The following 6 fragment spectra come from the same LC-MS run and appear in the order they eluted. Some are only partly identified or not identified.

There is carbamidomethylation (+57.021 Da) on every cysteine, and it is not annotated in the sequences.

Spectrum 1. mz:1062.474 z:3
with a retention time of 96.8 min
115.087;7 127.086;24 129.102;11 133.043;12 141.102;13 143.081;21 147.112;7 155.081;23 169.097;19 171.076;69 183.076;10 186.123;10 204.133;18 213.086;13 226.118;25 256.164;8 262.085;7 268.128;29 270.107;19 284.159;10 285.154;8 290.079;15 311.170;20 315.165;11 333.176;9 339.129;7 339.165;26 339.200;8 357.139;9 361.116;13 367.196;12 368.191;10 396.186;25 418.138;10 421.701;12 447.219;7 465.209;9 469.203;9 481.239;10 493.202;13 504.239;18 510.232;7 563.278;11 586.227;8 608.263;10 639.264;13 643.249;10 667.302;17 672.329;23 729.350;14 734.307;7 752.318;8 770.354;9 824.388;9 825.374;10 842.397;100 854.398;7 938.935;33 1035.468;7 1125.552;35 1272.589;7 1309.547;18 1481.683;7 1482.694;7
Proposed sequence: CEAGPAGPP(+15.99)GVNGEP(+15.99)GPAGPDGSP(+15.99)GLP(+15.99)GPAGNEGK
Certainty: 30%
Assignments: 127.086 (int. GP-CO) | 129.102 (y1-H2O) | 133.043 (a1) | 141.102 (int. PA-CO) | 143.081 (int. P(+15.99)G-CO) | 147.112 (y1) | 155.081 (int. GP) | 169.097 (int. PA) | 171.076 (int. P(+15.99)G) | 186.123 (y2-H2O) | 204.133 (y2) | 213.086 (int. PD) | 226.118 (int. AGP) | 262.085 (a2) | 268.128 (int. GPP(+15.99)) | 270.107 (int. GPD) | 284.159 (int. P(+15.99)GL) | 290.079 (b2) | 315.165 (y3-H2O) | 333.176 (y3) | 339.165 (int. AGPP(+15.99)) | 357.139 (int. GEP(+15.99)G) | 361.116 (b3) | 367.196 (int. PP(+15.99)GV) | 396.186 (int. P(+15.99)GPAG) | 418.138 (b4) | 421.701 (y9++) | 447.219 (y4) | 469.203 (int. PAGNE) | 481.239 (int. PP(+15.99)GVN) | 504.239 (y5) | 510.232 (int. P(+15.99)GPAGN) | 563.278 (y12++) | 586.227 (b6) | 643.249 (b7) | 672.329 (y7) | 729.350 (y8) | 824.388 (y9-H2O) | 825.374 (y9-NH3) | 842.397 (y9) | 938.935 (y21++) | 1125.552 (y12) | 1309.547 (b14) | 1481.683 (y16) | 1482.694 (y16 isotope)

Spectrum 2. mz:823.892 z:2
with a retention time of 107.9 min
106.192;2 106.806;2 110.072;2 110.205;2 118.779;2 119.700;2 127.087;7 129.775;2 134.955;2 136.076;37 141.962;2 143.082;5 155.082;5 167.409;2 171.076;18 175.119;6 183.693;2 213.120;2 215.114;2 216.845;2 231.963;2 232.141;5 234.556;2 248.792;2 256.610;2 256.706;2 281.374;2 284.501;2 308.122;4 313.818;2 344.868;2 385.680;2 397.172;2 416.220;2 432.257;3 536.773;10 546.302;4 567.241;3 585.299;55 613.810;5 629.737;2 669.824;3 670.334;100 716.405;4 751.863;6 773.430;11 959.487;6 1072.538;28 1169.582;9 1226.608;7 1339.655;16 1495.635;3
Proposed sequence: SGYP(+15.99)GPP(+15.99)GEGGINSIGR
Certainty: 90%
From protein: BMA-EMB-9, isoform a (Bma-emb-9, A0A1I9G4A2)
Location: 153-169
Assignments: 127.087 (int. GP-CO) | 136.076 (immonium Y) | 143.082 (int. P(+15.99)G-CO) | 155.082 (int. GP) | 171.076 (int. P(+15.99)G) | 175.119 (y1) | 215.114 (y2-NH3) | 232.141 (y2) | 308.122 (b3) | 397.172 (int. PP(+15.99)GE) | 432.257 (y4) | 536.773 (y11++) | 546.302 (y5) | 567.241 (int. P(+15.99)GPP(+15.99)GE) | 585.299 (y12++) | 613.810 (y13++) | 670.334 (y14++) | 716.405 (y7) | 751.863 (y15++) | 773.430 (y8) | 959.487 (y10) | 1072.538 (y11) | 1169.582 (y12) | 1226.608 (y13) | 1339.655 (y14)

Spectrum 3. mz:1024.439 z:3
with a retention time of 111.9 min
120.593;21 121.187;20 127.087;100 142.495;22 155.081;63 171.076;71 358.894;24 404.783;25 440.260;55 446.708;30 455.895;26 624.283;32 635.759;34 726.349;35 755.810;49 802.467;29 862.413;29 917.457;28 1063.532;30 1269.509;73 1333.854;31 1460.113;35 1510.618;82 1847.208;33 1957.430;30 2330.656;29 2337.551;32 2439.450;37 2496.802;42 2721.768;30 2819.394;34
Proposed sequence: GPP(+15.99)GPTGQPGSP(+15.99)GEQGQP(+15.99)GAP(+15.99)GSCDHCPPAR
Certainty: 15%
Close rivals: GPPGPTGQP(+15.99)GSP(+15.99)GEQGQP(+15.99)GAP(+15.99)GSCDHCPPAR (15%)
The peaks do not settle the modification site.
Assignments, assuming the first: 127.087 (a2) | 155.081 (b2) | 440.260 (y4) | 755.810 (y14++) | 862.413 (b10) | 1269.509 (y11) | 1510.618 (y14)

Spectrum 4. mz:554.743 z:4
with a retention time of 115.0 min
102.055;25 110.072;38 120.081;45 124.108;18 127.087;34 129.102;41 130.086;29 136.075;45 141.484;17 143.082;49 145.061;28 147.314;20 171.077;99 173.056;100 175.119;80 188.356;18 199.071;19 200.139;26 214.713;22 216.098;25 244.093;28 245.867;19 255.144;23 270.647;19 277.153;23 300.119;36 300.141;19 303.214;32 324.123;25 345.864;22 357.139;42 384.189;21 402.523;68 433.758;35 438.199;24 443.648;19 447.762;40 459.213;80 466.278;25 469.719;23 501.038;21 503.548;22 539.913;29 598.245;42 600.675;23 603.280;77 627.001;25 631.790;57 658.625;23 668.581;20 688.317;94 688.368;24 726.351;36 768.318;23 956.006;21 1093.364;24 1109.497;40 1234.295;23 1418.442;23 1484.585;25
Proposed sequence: DGAP(+15.99)GEGP(+15.99)GAP(+15.99)GPP(+15.99)GPDADLHDR
Certainty: 35%
Assignments: 102.055 (immonium E) | 110.072 (immonium H) | 145.061 (a2) | 173.056 (b2) | 175.119 (y1) | 216.098 (a3) | 244.093 (b3) | 270.647 (y4++) | 300.119 (int. P(+15.99)GE) | 357.139 (b4) | 402.523 (y11+++) | 438.199 (int. P(+15.99)GPP(+15.99)G) | 459.213 (y13+++) | 469.719 (y8++) | 603.280 (y11++) | 631.790 (y12++) | 688.317 (y13++) | 726.351 (y6)

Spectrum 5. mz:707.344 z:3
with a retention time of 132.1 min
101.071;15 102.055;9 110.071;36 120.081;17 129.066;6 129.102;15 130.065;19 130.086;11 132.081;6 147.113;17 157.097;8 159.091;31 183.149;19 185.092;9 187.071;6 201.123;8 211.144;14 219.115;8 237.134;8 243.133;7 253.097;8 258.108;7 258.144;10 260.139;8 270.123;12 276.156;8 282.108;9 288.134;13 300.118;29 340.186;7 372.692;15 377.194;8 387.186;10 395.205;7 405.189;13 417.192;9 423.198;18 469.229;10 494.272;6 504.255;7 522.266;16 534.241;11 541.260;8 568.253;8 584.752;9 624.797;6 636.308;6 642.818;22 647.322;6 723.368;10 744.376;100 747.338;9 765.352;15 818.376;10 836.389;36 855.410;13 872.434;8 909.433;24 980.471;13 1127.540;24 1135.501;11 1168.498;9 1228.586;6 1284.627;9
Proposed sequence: EGVHVNQ(+0.98)APSDLQPLEEEK
Certainty: 70%
Close rivals: EGVHVN(+0.98)QAPSDLQPLEEEK (25%)
The peaks do not settle the modification site.
From protein: BMA-UNC-87, isoform b (Bma-unc-87, A0A5S6PJF5)
Location: 123-141
Assignments, assuming the first: 101.071 (immonium Q) | 102.055 (a1) | 110.071 (immonium H) | 129.102 (y1-H2O) | 130.086 (y1-NH3) | 147.113 (y1) | 157.097 (int. GV) | 183.149 (int. PL-CO) | 185.092 (int. PS) | 187.071 (b2) | 211.144 (int. PL) | 237.134 (int. VH) | 243.133 (int. LE) | 258.144 (a3) | 276.156 (y2) | 282.108 (int. PSD-H2O) | 300.118 (int. PSD) | 340.186 (int. PLE) | 372.692 (y6++) | 387.186 (y3-H2O) | 395.205 (a4) | 405.189 (b4-H2O) | 423.198 (b4) | 469.229 (int. PLEE) | 494.272 (a5) | 504.255 (b5-H2O) | 522.266 (b5) | 534.241 (y4) | 541.260 (int. PSDLQ) | 568.253 (b11++) | 624.797 (b12++) | 636.308 (b6) | 642.818 (y11++) | 647.322 (y5) | 744.376 (y6) | 747.338 (b7-H2O) | 765.352 (b7) | 818.376 (b8-H2O) | 836.389 (b8) | 855.410 (y7-NH3) | 872.434 (y7) | 909.433 (y16-NH3++) | 1135.501 (b11) | 1284.627 (y11)

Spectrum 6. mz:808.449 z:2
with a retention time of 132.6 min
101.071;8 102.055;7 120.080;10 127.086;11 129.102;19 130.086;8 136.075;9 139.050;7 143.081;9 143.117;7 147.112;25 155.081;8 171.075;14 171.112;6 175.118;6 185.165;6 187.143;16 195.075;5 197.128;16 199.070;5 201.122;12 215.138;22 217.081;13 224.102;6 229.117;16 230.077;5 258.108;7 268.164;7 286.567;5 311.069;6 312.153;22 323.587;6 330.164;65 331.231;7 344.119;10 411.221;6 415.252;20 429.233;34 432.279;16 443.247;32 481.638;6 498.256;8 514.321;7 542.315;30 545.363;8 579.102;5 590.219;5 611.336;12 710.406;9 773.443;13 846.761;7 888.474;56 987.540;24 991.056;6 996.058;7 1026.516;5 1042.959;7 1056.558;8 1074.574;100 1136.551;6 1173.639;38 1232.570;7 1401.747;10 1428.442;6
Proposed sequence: ITDLVSVN(+0.98)NNLTAIK
Certainty: 90%
Assignments: 129.102 (y1-H2O) | 130.086 (y1-NH3) | 147.112 (y1) | 187.143 (a2) | 197.128 (b2-H2O) | 199.070 (int. TD-H2O) | 201.122 (int. DL-CO) | 215.138 (b2) | 217.081 (int. TD) | 229.117 (int. DL) | 230.077 (int. N(+0.98)N) | 312.153 (b3-H2O) | 330.164 (b3) | 331.231 (y3) | 344.119 (int. N(+0.98)NN) | 415.252 (y4-NH3) | 429.233 (int. TDLV) | 432.279 (y4) | 443.247 (b4) | 514.321 (a5) | 542.315 (b5) | 545.363 (y5) | 611.336 (b6-H2O) | 710.406 (b7-H2O) | 773.443 (y7) | 888.474 (y8) | 987.540 (y9) | 1056.558 (y10-H2O) | 1074.574 (y10) | 1173.639 (y11) | 1401.747 (y13)

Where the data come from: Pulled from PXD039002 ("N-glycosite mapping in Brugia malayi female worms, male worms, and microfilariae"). The biological source of the sample is Brugia malayi. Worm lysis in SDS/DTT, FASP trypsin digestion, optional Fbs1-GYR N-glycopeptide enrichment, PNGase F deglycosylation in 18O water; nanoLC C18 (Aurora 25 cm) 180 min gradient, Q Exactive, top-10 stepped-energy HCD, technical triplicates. enzyme=trypsin. The mass spectrometer was Q Exactive.